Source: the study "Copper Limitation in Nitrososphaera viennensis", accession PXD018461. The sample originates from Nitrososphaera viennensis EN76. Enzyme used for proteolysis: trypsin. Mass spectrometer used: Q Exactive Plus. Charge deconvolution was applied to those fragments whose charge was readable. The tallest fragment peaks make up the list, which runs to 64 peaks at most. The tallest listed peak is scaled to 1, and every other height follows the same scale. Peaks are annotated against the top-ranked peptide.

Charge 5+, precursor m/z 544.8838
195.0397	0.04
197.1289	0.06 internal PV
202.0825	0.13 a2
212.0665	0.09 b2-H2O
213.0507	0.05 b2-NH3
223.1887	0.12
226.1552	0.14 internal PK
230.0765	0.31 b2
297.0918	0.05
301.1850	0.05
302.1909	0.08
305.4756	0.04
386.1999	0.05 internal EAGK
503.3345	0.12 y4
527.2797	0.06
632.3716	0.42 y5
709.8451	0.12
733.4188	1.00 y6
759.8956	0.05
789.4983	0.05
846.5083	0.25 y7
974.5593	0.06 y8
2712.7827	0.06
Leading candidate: DNFGPKPVEAGKEYDVQITEISRK, 0.90
Mods: none
Calculated monoisotopic mass: 2719.3817 Da
Explained intensity: 79%
Bond coverage: 6 of 23
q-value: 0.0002
Organism: Nitrososphaera viennensis